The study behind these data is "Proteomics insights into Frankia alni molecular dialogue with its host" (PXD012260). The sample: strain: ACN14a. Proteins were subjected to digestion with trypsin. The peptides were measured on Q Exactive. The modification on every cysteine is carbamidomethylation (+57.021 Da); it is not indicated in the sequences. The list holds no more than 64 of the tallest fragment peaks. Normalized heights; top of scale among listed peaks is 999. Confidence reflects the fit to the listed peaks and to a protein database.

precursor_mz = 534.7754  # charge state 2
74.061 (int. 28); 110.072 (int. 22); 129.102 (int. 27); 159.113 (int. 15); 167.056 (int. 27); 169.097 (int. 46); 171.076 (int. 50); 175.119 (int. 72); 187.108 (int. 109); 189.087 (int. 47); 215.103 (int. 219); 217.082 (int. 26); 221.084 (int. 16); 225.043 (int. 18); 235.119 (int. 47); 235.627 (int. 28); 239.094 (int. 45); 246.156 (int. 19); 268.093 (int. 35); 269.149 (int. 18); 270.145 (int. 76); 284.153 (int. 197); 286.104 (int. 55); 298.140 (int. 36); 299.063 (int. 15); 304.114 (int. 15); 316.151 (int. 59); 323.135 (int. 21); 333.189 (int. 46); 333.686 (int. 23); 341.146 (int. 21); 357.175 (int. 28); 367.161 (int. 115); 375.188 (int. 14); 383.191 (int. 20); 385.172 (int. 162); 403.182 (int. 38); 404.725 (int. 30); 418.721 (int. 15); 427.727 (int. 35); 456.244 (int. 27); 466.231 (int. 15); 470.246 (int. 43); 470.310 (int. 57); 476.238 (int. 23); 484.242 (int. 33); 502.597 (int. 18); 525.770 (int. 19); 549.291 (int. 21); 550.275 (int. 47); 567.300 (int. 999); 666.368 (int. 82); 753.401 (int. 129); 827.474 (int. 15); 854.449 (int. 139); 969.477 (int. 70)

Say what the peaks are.
y1 +R	175.119
y2 +A	246.156
y3 +S	333.189
y4 +H	470.246
y5 +P	567.300
y5²⁺	284.153
y6 +V	666.368
y6²⁺	333.686
y7 +S	753.401
y8 +T	854.449
y8²⁺	427.727
y9 +D	969.477
b2 +VD	215.103
b3 +T	316.151
b4 +S	403.182
y5-H2O	549.291
y5-NH3	550.275
y8-H2O²⁺	418.721
y9-H2O²⁺	476.238
b3-H2O	298.140
b4-H2O	385.172
b5-H2O	484.242
a2	187.108
a4	375.188
p-H2O²⁺	525.770
int. TS-H2O	171.076
int. TS	189.087
int. DT	217.082
int. PH	235.119
int. DTS-H2O	286.104
int. DTS	304.114
immonium T	74.061
immonium H	110.072

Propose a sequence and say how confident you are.
  VDTSVPHSAR (confident, 99%)